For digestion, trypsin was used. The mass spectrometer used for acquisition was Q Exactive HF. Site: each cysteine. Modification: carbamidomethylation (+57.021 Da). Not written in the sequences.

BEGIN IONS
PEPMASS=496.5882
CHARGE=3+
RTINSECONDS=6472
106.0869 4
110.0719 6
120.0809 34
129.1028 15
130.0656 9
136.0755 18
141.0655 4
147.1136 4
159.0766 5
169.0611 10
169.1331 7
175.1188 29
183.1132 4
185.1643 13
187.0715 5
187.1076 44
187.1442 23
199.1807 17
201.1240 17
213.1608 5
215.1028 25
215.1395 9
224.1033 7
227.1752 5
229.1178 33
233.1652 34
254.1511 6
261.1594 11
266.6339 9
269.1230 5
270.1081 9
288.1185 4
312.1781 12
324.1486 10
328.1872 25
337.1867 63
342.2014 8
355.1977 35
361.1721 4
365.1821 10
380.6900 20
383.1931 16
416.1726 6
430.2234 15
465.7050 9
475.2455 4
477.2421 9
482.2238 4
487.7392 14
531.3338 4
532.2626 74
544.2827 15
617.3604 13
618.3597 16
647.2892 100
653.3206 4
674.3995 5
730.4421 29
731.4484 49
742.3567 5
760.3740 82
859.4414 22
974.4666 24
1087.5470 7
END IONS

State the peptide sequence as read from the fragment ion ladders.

The precursor ion (m/z 496.5882, charge 3+) has a neutral mass of 1486.743 Da.

y series read C-terminus first; origin at water plus a proton (19.018):
y1 175.1188: +156.1010 = R
y2 312.1781: +137.0593 = H
y3 475.2455: +163.0674 = Y
y4 532.2626: +57.0171 = G
y5 647.2892: +115.0266 = D
y6 760.3740: +113.0848 = L/I
y7 859.4414: +99.0674 = V
y8 974.4666: +115.0252 = D
y9 1087.5470: +113.0804 = L/I
The last y ion falls 400.20 short of MH+, which corresponds to a stretch that the mass alone does not identify

b ladder (N-terminus first), start = proton (1.007):
b(n) 187.0715: +186.0642 = tentatively W, or A + D, or E + G, order unknown
b(n) 288.1185: +101.0470 = T

From b 288.1185, y 1087.5470 and the neutral mass: 113.09 = L/I

From these steps alone: [gap 186.0642]TLLDVLDGYHR. L is written for L/I.

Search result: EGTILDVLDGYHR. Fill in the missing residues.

EG weighs 186.064, for the gap of 186.0642.
Calculated mass 1486.742 Da; observed 1486.743 Da.

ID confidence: very strong
Fragment matches:
647.2892 → y5
760.3740 → y6
532.2626 → y4
187.1076 → internal DV-CO
229.1178 → internal LD
175.1188 → y1
328.1872 → internal LDV
215.1028 → internal DV
974.4666 → y8
187.1442 → internal TI-CO
859.4414 → y7
380.6900 → y6++
136.0755 → Y immonium
201.1240 → internal LD-CO
199.1807 → internal IL-CO
383.1931 → b4-H2O
544.2827 → y9++
430.2234 → y7++
487.7392 → y8++
185.1643 → internal VL-CO
312.1781 → y2
169.0611 → b2-H2O
324.1486 → y5++
215.1395 → internal TI
266.6339 → y4++
270.1081 → b3-H2O
342.2014 → internal ILD
1087.5470 → y9
110.0719 → H immonium
227.1752 → internal IL
159.0766 → a2
742.3567 → y6-H2O
187.0715 → b2
213.1608 → internal VL
288.1185 → b3
475.2455 → y3